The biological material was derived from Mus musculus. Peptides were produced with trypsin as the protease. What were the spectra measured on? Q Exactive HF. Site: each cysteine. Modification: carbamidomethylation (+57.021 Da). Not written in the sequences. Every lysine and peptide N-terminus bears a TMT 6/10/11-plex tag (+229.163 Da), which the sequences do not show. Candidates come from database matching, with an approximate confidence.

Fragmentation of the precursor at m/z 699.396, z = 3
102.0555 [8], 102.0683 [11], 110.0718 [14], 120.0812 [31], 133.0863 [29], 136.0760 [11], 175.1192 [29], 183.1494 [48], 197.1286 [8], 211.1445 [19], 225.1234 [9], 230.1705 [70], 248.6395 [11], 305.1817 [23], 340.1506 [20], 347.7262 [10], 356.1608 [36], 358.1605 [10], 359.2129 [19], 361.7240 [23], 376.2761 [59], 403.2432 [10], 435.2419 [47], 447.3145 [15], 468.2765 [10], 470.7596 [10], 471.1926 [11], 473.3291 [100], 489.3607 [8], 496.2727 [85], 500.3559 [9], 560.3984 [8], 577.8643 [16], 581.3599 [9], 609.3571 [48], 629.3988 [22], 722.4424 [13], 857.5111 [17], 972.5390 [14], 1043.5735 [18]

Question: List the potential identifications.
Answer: EHLLM[Oxidation]ALADLDELLVR (firm)

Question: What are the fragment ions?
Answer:
| m/z | ion |
|---|---|
| 175.1192 | y1 +R |
| 500.3559 | y4 +LLV |
| 629.3988 | y5 +E |
| 857.5111 | y7 +LD |
| 972.5390 | y8 +D |
| 1043.5735 | y9 +A |
| 359.2129 | b1 +E |
| 496.2727 | b2 +H |
| 248.6395 | b2 2+ |
| 609.3571 | b3 +L |
| 305.1817 | b3 2+ |
| 722.4424 | b4 +L |
| 361.7240 | b4 2+ |
| 435.2419 | b5 2+ +M[Oxidation] |
| 470.7596 | b6 2+ +A |
| 468.2765 | a2 |
| 581.3599 | a3 |
| 340.1506 | int(LDE-H2O) |
| 358.1605 | int(LDE) |
| 102.0555 | immonium E |
| 110.0718 | immonium H |
| 230.1705 | intact tag |

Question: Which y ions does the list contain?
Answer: y1, y4, y5, y7, y8 and y9.

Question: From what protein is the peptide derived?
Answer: Basement membrane-specific heparan sulfate proteoglycan core protein (Hspg2, Q05793), residues 1479 to 1494.